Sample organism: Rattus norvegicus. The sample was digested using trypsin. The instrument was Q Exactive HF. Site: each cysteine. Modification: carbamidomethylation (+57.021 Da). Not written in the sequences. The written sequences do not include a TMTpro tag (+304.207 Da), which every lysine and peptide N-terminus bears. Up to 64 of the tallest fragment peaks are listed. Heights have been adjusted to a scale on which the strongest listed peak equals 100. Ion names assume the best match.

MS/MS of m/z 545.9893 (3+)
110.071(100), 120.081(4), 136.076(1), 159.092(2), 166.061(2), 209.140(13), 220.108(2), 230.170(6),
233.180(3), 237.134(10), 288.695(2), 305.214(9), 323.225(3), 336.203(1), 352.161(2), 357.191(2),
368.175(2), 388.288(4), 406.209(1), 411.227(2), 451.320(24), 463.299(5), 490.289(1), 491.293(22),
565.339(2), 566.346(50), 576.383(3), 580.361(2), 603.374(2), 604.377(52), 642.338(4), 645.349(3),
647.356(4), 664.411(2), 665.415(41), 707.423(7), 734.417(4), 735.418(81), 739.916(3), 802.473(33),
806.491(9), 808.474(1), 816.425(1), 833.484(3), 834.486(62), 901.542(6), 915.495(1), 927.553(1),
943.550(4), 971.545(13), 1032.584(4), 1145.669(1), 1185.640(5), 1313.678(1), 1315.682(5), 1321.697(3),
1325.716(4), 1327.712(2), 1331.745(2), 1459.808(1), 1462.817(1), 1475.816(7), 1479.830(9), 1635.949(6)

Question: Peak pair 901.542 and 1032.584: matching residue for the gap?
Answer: For a gap of 131.042, the match is methionine (M), with residue mass 131.040.

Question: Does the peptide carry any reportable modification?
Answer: No reportable modification.

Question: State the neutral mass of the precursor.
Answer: The neutral mass is 1634.946 Da, from (m/z − 1.00728) × 3.

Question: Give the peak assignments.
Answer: 451.320 is y1 +K, 566.346 is y2 +D, 665.415 is y3 +V, 802.473 is y4 +H, 901.542 is y5 +V, 1032.584 is y6 +M, 1145.669 is y7 +L, 491.293 is b1 +W, 604.377 is b2 +L, 735.418 is b3 +M, 834.486 is b4 +V, 971.545 is b5 +H, 1185.640 is b7 +VD, 463.299 is a1, 576.383 is a2, 707.423 is a3, 806.491 is a4, 943.550 is a5, 1635.949 is p, 209.140 is int VH-CO, 237.134 is int VH, 336.203 is int VHV, 352.161 is int HVD, 368.175 is int MVH, 110.071 is imm(H), 159.092 is imm(W), 305.214 is whole tag

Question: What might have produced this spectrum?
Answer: WLMVHVDK (0.99)